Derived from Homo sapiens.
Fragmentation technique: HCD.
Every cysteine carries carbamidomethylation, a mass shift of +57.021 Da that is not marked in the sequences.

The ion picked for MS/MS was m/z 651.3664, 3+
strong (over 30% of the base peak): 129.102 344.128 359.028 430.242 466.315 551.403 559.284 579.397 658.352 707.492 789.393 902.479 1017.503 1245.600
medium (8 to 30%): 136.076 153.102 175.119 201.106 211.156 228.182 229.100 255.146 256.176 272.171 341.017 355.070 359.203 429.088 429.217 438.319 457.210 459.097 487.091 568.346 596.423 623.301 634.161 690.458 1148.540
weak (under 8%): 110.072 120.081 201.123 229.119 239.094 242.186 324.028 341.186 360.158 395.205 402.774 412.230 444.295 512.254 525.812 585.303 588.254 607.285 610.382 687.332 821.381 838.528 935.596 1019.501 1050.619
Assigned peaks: 175.119 (y_1), 272.171 (y_2), 359.203 (y_3), 430.242 (y_4), 559.284 (y_5), 658.352 (y_6), 789.393 (y_7), 395.205 (y_7++), 902.479 (y_8), 1017.503 (y_9), 1148.540 (y_10), 1245.600 (y_11), 623.301 (y_11++), 256.176 (b_2), 466.315 (b_4), 579.397 (b_5), 707.492 (b_6), 402.774 (b_7++), 935.596 (b_8), 1050.619 (b_9), 525.812 (b_9++), 255.146 (y_2-NH3), 412.230 (y_4-H2O), 120.081 (b_2-NH3++), 690.458 (b_6-NH3), 228.182 (a_2), 438.319 (a_4), 551.403 (a_5), 201.106 (int PM-CO), 201.123 (int DL-CO), 229.100 (int PM), 229.119 (int DL), 242.186 (int LK), 344.128 (int PMD), 360.158 (int MDL), 457.210 (int PMDL), 588.254 (int PMDLM)
Leading candidate: RVPILKPMDLMVEASPR
Confidence: 99%
Could also be: nothing close
Elemental formula: C86H150N24O23S2; Theoretical neutral mass: 1951.0747 Da; Matched intensity: 75%; Cleavages seen: 14 of 16; Taxon: Homo sapiens; Measured neutral mass: 1951.077 Da